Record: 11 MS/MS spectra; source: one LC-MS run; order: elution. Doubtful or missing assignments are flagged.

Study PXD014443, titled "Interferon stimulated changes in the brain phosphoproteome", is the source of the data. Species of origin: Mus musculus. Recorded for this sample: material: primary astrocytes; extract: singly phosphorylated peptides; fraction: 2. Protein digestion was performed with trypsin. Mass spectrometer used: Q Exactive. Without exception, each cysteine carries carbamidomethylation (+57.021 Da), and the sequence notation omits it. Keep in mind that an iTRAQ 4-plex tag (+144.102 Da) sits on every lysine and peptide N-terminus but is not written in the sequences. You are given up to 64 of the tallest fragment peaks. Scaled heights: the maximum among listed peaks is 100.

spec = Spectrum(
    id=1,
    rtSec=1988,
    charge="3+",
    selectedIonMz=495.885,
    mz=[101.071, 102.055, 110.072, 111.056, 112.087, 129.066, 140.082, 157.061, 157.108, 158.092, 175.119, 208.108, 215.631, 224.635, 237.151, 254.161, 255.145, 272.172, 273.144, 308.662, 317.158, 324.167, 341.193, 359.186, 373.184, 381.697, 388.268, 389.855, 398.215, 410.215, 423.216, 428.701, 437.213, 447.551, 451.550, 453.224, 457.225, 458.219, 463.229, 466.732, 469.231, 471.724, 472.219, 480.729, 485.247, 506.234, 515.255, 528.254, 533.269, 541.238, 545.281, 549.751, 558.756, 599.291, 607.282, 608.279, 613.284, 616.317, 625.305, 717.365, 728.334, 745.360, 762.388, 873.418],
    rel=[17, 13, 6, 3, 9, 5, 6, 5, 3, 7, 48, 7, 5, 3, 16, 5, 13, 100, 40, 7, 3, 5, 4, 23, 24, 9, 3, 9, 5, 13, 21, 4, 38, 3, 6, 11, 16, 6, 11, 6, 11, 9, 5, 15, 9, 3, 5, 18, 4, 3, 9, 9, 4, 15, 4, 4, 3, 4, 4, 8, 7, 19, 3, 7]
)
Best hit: ERDAEQSSS[Phospho]PR - 95%
PTMs: phosphorylation on S9
Monoisotopic mass: 1484.6379 Da
Peak labels: y1 = 175.119, y2 = 272.172, b2^2 = 215.631, b3 = 545.281, b3^2 = 273.144, b4 = 616.317, b4^2 = 308.662, b5 = 745.360, b5^2 = 373.184, b6 = 873.418, b6^2 = 437.213, b7^2 = 480.729, y1-H2O = 157.108, y1-NH3 = 158.092, y2-H2O = 254.161, y2-NH3 = 255.145, y3-H3PO4 = 341.193, y5-H3PO4 = 515.255, b3-NH3 = 528.254, b4-NH3 = 599.291, b5-NH3 = 728.334, b6-NH3^2 = 428.701, b7-H2O^2 = 471.724, b7-NH3^2 = 472.219, b9-H3PO4^2 = 558.756, b10-H3PO4^2 = 607.282, a5 = 717.365, precursor-H3PO4^3 = 463.229, imm Q = 101.071, imm E = 102.055, imm R-NH3 = 112.087

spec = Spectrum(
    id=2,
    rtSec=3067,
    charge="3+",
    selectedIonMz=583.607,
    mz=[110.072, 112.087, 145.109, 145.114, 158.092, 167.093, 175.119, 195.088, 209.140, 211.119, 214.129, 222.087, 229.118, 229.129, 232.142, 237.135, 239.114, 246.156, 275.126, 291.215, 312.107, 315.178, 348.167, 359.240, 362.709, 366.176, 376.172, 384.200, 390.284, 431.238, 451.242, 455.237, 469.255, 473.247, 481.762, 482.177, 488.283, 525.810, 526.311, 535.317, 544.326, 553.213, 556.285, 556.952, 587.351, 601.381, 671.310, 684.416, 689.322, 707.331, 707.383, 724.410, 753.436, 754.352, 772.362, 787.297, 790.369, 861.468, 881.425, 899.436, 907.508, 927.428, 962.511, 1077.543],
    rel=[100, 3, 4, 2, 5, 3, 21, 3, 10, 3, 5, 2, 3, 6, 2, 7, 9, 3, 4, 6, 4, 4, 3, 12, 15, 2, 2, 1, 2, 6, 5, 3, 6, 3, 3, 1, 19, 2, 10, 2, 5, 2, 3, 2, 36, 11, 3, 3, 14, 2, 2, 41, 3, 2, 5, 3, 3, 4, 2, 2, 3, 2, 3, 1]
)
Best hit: S[Phospho]TSATDTHHVELAR - 60%; else ST[Phospho]SATDTHHVELAR - 20%; else STS[Phospho]ATDTHHVELAR - 15%
The site of the modification is ambiguous.
Peak labels (first sequence): y1 = 175.119, y2 = 246.156, y3 = 359.240, y4 = 488.283, y5 = 587.351, y6 = 724.410, y6^2 = 362.709, y7 = 861.468, y7^2 = 431.238, y8 = 962.511, y8^2 = 481.762, y9 = 1077.543, b1 = 312.107, b6 = 787.297, y1-NH3 = 158.092, y2-NH3 = 229.129, y6-NH3 = 707.383, b2-H3PO4 = 315.178, b3-H2O = 482.177, b4-H3PO4 = 473.247, b4-H2O = 553.213, b6-H3PO4 = 689.322, b7-H3PO4 = 790.369, b8-H3PO4 = 927.428, int. HV-CO = 209.140, int. TH-CO = 211.119, int. VE = 229.118, int. HV = 237.135, int. TH = 239.114, int. HH = 275.126, int. HVE-H2O = 348.167, int. HVE = 366.176, int. THH = 376.172, imm H = 110.072, imm R-NH3 = 112.087, tag ion = 145.109

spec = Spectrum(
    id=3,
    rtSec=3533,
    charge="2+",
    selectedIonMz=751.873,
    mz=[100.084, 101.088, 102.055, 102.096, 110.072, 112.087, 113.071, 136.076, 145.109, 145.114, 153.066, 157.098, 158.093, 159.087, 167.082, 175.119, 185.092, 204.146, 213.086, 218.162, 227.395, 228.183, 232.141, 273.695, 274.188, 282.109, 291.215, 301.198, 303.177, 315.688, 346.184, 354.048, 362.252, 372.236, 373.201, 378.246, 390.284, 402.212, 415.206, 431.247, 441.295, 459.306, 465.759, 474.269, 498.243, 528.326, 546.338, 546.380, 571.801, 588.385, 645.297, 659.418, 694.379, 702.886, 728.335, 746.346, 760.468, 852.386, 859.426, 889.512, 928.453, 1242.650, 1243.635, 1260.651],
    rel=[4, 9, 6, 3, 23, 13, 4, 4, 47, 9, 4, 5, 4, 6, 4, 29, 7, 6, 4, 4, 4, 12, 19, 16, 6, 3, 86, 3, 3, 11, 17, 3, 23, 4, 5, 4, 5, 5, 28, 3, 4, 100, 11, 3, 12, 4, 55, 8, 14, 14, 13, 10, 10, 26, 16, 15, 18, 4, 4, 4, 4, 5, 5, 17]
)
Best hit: SNS[Phospho]TETLSPAK - 90%; else SNST[Phospho]ETLSPAK - 10%
The site of the modification is ambiguous.
PTMs: phosphorylation on S3
Monoisotopic mass: 1501.7269 Da
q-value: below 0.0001
Peak labels (first sequence): y1 = 291.215, y2 = 362.252, y3 = 459.306, y4 = 546.338, y5 = 659.418, y6 = 760.468, y7 = 889.512, b1 = 232.141, b2 = 346.184, y1-NH3 = 274.188, y3-H2O = 441.295, y4-H2O = 528.326, b3-H3PO4 = 415.206, b5-H3PO4 = 645.297, b6-H3PO4 = 746.346, b7-H3PO4 = 859.426, a1 = 204.146, precursor-H3PO4^2 = 702.886, int. SP-CO = 157.098, int. SP-H2O = 167.082, int. SP = 185.092, imm E = 102.055, tag ion = 145.109

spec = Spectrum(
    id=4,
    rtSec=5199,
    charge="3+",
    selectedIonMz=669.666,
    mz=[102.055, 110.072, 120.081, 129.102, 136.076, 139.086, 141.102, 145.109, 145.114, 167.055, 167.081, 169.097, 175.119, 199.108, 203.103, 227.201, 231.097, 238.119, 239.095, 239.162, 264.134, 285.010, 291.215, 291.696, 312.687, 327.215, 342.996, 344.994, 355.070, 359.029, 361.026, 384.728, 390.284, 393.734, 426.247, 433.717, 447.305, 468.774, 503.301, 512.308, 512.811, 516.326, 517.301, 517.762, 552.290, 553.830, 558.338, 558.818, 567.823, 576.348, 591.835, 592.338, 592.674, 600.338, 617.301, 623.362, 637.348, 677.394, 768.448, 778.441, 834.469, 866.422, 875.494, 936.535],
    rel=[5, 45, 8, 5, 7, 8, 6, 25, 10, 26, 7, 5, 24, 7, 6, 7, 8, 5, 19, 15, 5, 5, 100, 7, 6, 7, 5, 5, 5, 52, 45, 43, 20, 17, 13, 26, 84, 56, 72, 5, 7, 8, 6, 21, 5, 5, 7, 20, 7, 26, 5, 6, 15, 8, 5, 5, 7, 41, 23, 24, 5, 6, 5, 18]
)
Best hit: VIRS[Phospho]ADVS[Phospho]PTTEGVK - 99%
PTMs: phosphorylation on S4 and phosphorylation on S8
Monoisotopic mass: 2005.9730 Da
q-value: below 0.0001
Peak labels: y1 = 291.215, y2 = 390.284, y3 = 447.305, y4 = 576.348, y5 = 677.394, y6 = 778.441, y7 = 875.494, b6 = 866.422, b6^2 = 433.717, y4-H2O = 558.338, b4-H3PO4^2 = 291.696, b5-H3PO4^2 = 327.215, b6-H3PO4 = 768.448, b6-H3PO4^2 = 384.728, b8-H3PO4^2 = 517.762, imm E = 102.055, tag ion = 145.109

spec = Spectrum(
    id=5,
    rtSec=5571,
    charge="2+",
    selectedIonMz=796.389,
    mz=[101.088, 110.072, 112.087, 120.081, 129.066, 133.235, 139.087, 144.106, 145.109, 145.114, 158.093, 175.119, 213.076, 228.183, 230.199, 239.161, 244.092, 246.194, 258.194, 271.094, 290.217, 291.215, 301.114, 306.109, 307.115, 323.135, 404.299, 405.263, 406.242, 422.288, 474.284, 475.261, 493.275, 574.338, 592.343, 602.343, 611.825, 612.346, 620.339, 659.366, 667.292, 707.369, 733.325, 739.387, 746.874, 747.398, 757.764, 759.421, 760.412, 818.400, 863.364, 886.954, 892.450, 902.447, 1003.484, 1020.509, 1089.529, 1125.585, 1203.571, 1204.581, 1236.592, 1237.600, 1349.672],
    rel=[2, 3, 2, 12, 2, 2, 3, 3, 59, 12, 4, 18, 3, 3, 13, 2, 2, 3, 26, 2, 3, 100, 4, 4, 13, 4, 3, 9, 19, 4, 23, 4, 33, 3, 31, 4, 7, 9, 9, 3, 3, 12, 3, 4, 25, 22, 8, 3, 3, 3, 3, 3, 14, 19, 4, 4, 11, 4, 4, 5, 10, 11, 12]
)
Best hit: LFS[Phospho]QGQDVSDK - 99%
PTMs: phosphorylation on S3
Monoisotopic mass: 1590.7534 Da
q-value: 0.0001
Peak labels: y1 = 291.215, y2 = 406.242, y3 = 493.275, y4 = 592.343, y5 = 707.369, y7 = 892.450, y8 = 1020.509, b1 = 258.194, b2 = 405.263, y3-H2O = 475.261, y4-H2O = 574.338, y6-NH3 = 818.400, y8-NH3 = 1003.484, y9-H3PO4 = 1089.529, y10-H3PO4 = 1236.592, b3-H3PO4 = 474.284, b4-H3PO4 = 602.343, b5-H3PO4 = 659.366, b7-H3PO4 = 902.447, b10-H3PO4 = 1203.571, a1 = 230.199, precursor-H3PO4^2 = 747.398, int. QD = 244.092, int. GQD = 301.114, imm F = 120.081, tag ion = 145.109, b10-H3PO4 13C = 1204.581, y10-H3PO4 13C = 1237.600

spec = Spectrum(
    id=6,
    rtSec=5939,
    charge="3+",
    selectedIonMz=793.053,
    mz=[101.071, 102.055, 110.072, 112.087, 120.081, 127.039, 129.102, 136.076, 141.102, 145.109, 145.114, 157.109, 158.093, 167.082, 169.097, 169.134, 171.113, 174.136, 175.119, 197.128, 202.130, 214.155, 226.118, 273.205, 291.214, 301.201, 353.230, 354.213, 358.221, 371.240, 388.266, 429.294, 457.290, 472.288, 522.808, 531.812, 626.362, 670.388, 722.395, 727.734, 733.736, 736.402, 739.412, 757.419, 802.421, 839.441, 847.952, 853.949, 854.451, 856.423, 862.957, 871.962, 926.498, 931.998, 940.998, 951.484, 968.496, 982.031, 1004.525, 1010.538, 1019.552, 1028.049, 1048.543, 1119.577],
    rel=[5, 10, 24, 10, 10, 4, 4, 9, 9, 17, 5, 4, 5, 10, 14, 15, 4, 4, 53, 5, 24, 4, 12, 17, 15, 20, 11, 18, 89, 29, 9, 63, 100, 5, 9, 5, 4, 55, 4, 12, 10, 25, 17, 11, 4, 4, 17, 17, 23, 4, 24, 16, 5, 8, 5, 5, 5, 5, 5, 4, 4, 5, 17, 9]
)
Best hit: GVGVPSS[Phospho]PVRAPPDS[Phospho]PTTPVR - 80%; else GVGVPS[Phospho]SPVRAPPDS[Phospho]PTTPVR - 15%
The site of the modification is ambiguous.
Peak labels (first sequence): y1 = 175.119, y3 = 371.240, y4 = 472.288, y6 = 670.388, b1 = 202.130, b2 = 301.201, b3 = 358.221, b4 = 457.290, y1-H2O = 157.109, y1-NH3 = 158.093, y3-H2O = 353.230, y3-NH3 = 354.213, y7-H3PO4 = 739.412, y9-H3PO4 = 951.484, y10-H3PO4 = 1048.543, y11-H3PO4 = 1119.577, y14-H3PO4^2 = 736.402, b10-H3PO4^2 = 531.812, a1 = 174.136, a2 = 273.205, a4 = 429.294, int. AP-CO = 141.102, int. AP = 169.097, int. VP-CO = 169.134, int. VP = 197.128, imm R-NH3 = 112.087, tag ion = 145.109

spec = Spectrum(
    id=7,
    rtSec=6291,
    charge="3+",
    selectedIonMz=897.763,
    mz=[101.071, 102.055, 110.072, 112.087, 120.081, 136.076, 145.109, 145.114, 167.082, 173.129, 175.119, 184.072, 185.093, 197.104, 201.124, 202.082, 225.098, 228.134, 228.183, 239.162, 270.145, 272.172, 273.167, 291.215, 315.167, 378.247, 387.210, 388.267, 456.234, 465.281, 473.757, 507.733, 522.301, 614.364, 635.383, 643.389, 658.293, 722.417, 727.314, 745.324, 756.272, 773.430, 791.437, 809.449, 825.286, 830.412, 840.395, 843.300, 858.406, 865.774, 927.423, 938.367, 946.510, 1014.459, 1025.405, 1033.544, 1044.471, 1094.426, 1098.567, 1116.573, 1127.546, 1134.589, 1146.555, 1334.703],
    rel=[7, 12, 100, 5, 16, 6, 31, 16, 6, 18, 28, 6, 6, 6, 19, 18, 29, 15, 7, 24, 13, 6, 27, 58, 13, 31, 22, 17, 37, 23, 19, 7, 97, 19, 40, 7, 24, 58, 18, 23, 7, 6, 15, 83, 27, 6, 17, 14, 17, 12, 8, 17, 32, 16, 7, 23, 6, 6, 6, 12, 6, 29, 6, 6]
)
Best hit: QNS[Phospho]SDSISSLNSITSHSSIGSSK - 90%; else QNSS[Phospho]DSISSLNSITSHSSIGSSK - 5%
The site of the modification is ambiguous.
PTMs: phosphorylation on S3
Monoisotopic mass: 2690.2640 Da
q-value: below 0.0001
Peak labels (first sequence): y1 = 291.215, y2 = 378.247, y3 = 465.281, y4 = 522.301, y5 = 635.383, y6 = 722.417, y7 = 809.449, y8 = 946.510, y8^2 = 473.757, y9 = 1033.544, y10 = 1134.589, y12 = 1334.703, b1 = 273.167, b2 = 387.210, b5 = 756.272, b6 = 843.300, y7-H2O = 791.437, y10-H2O = 1116.573, b3-H3PO4 = 456.234, b5-H3PO4 = 658.293, b6-H3PO4 = 745.324, b6-H2O = 825.286, b7-H3PO4 = 858.406, b7-H2O = 938.367, b8-H2O = 1025.405, int. SI-CO = 173.129, int. NS-H2O = 184.072, int. SH-CO = 197.104, int. SI = 201.124, int. NS = 202.082, int. SH = 225.098, int. LN = 228.134, int. SLN = 315.167, imm Q = 101.071, imm H = 110.072, tag ion = 145.109

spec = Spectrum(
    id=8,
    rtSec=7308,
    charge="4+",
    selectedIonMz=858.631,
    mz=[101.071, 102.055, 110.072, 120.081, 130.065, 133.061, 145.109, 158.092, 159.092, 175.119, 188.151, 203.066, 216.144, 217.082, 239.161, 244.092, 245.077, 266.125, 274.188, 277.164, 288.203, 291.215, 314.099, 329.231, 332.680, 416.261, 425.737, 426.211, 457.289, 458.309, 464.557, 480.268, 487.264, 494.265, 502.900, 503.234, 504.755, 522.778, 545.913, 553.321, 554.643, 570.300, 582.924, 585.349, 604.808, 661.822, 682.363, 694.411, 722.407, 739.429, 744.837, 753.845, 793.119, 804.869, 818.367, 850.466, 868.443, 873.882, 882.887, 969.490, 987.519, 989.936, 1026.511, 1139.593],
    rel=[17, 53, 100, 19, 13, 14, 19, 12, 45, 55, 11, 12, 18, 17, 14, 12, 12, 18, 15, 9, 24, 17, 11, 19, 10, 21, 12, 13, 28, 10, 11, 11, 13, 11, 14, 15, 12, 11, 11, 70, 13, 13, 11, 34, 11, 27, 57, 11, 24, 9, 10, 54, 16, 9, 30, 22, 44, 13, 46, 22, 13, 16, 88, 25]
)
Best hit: ALQQHQHGYDS[Phospho]DEEVDSELGTWEHQLR - 99%
PTMs: phosphorylation on S11
Monoisotopic mass: 3430.4973 Da
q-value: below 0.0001
Peak labels: y1 = 175.119, y2 = 288.203, y3 = 416.261, y4 = 553.321, y4^2 = 277.164, y5 = 682.363, y6 = 868.443, y7 = 969.490, y8 = 1026.511, y9 = 1139.593, y9^2 = 570.300, b1 = 216.144, b2 = 329.231, b3 = 457.289, b4 = 585.349, b5 = 722.407, b6 = 850.466, b6^2 = 425.737, b7 = 987.519, b7^2 = 494.265, b8^2 = 522.778, b10^2 = 661.822, y1-NH3 = 158.092, y5-H2O^2 = 332.680, y6-NH3^2 = 426.211, y8-H2O^2 = 504.755, b12-H3PO4^2 = 753.845, b13-H3PO4^2 = 818.367, b14-H3PO4^2 = 882.887, b16-H3PO4^2 = 989.936, a1 = 188.151, a5 = 694.411, int. DS = 203.066, int. SE = 217.082, int. DE = 245.077, int. QH = 266.125, imm Q = 101.071, imm E = 102.055, imm H = 110.072, imm W = 159.092, tag ion = 145.109

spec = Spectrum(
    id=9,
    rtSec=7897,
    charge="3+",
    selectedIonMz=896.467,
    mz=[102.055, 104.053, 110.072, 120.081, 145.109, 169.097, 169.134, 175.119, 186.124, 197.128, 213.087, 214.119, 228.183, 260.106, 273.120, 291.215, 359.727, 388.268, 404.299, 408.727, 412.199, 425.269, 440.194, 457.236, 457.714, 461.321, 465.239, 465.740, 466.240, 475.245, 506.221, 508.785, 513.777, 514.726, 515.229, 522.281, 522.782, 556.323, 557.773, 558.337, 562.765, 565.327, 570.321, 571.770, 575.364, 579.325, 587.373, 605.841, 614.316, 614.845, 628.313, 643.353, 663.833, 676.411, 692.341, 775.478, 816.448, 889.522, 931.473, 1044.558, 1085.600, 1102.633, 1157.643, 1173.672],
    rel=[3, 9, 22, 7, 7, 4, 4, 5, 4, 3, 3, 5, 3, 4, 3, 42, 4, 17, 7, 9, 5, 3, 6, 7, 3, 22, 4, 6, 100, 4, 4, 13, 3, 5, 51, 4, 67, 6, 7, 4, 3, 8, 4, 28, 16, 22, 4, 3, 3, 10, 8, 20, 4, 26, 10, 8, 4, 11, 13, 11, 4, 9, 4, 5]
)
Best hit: T[Phospho]KSNDDLLAGMAGGVNVTNGIK - 60%; else TKS[Phospho]NDDLLAGMAGGVNVTNGIK - 35%
The site of the modification is ambiguous.
Peak labels (first sequence): y1 = 291.215, y2 = 404.299, y3 = 461.321, y4 = 575.364, y5 = 676.411, y6 = 775.478, y7 = 889.522, y10 = 1102.633, y11 = 1173.672, b5^2 = 457.714, b6^2 = 515.229, b7^2 = 571.770, b8^2 = 628.313, b9^2 = 663.833, b10^2 = 692.341, y4-NH3 = 558.337, y10-NH3 = 1085.600, b3-H3PO4 = 587.373, b5-H3PO4 = 816.448, b5-H3PO4^2 = 408.727, b6-H3PO4 = 931.473, b6-H3PO4^2 = 466.240, b6-H2O^2 = 506.221, b7-H3PO4 = 1044.558, b7-H3PO4^2 = 522.782, b7-H2O^2 = 562.765, b8-H3PO4 = 1157.643, b8-H3PO4^2 = 579.325, b9-H3PO4^2 = 614.845, b10-H3PO4^2 = 643.353, a2 = 570.321, int. VN-CO = 186.124, int. VN = 214.119, int. AGM = 260.106, int. TNG = 273.120, imm M = 104.053, tag ion = 145.109

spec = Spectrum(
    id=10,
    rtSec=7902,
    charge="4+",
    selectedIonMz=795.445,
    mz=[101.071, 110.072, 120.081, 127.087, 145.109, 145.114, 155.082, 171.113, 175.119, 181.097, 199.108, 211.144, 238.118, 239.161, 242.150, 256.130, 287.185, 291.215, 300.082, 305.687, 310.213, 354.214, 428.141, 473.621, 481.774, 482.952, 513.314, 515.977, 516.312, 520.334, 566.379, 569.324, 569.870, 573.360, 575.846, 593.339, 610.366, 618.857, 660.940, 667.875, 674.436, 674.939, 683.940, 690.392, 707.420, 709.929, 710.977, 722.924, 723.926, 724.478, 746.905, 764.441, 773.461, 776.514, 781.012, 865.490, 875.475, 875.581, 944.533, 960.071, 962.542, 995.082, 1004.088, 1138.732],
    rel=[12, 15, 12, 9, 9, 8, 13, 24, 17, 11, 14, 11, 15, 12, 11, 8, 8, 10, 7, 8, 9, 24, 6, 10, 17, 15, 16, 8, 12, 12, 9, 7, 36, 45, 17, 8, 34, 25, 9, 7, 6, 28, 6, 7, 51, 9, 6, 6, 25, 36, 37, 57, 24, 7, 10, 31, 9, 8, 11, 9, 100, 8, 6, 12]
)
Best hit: SKS[Phospho]PPKVPIVIQDDSLPTGPPPQIR - 85%; else S[Phospho]KSPPKVPIVIQDDSLPTGPPPQIR - 15%
The site of the modification is ambiguous.
PTMs: phosphorylation on S3
Monoisotopic mass: 3177.7528 Da
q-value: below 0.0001
Peak labels (first sequence): y1 = 175.119, y4 = 513.314, y5 = 610.366, y5^2 = 305.687, y6 = 707.420, y6^2 = 354.214, y7 = 764.441, y8 = 865.490, y9 = 962.542, y9^2 = 481.774, b6^2 = 569.324, b7^2 = 618.857, b9^2 = 723.926, b9^3 = 482.952, b10^2 = 773.461, b10^3 = 515.977, y5-NH3 = 593.339, y6-NH3 = 690.392, y9-H2O = 944.533, b3-H3PO4 = 573.360, b3-H3PO4^2 = 287.185, b6-H3PO4^2 = 520.334, b7-H3PO4 = 1138.732, b7-H3PO4^2 = 569.870, b9-H3PO4^2 = 674.939, b10-H3PO4^2 = 724.478, b11-H3PO4^2 = 781.012, b14-H3PO4^2 = 960.071, int. GP-CO = 127.087, int. GP = 155.082, int. PT-CO = 171.113, int. PT-H2O = 181.097, int. PT = 199.108, int. PI = 211.144, int. PTG-H2O = 238.118, int. IQ = 242.150, int. PTG = 256.130, int. VPI = 310.213, int. PPKV = 566.379, int. PPKVPI = 776.514, imm Q = 101.071, tag ion = 145.109, b10^3 13C = 516.312

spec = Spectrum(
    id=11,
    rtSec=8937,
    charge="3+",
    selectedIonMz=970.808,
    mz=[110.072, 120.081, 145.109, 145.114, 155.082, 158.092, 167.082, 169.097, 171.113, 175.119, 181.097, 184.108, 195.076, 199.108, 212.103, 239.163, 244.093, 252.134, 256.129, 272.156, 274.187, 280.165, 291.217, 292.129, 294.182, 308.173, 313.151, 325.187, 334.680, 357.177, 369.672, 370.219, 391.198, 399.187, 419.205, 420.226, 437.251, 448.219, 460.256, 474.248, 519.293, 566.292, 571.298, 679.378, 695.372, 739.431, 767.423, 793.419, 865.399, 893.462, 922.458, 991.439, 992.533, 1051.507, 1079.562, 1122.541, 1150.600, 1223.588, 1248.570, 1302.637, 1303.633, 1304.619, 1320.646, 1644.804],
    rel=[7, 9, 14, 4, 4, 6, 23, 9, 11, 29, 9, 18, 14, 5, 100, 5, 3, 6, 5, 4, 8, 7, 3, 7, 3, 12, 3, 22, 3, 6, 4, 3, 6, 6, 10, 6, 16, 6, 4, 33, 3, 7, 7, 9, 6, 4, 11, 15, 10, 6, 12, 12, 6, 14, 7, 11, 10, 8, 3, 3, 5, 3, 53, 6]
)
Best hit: YPS[Phospho]PPVGSVSAPNLPTAEENLEYVR - 99%
PTMs: phosphorylation on S3
Monoisotopic mass: 2909.3970 Da
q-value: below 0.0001
Peak labels: y1 = 175.119, y2 = 274.187, y3 = 437.251, y4 = 566.292, y5 = 679.378, y6 = 793.419, y7 = 922.458, y8 = 1051.507, y9 = 1122.541, y10 = 1223.588, y11 = 1320.646, b1 = 308.173, b6 = 865.399, y1-NH3 = 158.092, y3-NH3 = 420.226, y11-H2O = 1302.637, b3-H3PO4 = 474.248, b4-H3PO4 = 571.298, b6-H3PO4 = 767.423, b8-H2O = 991.439, b11-H2O = 1248.570, int. AP = 169.097, int. PT-CO = 171.113, int. PT-H2O = 181.097, int. PN-CO = 184.108, int. PT = 199.108, int. PN = 212.103, int. EN = 244.093, int. SAP = 256.129, int. PPV = 294.182, int. PNL = 325.187, int. ENL = 357.177, int. PTAE = 399.187, tag ion = 145.109, y11-H2O 13C = 1303.633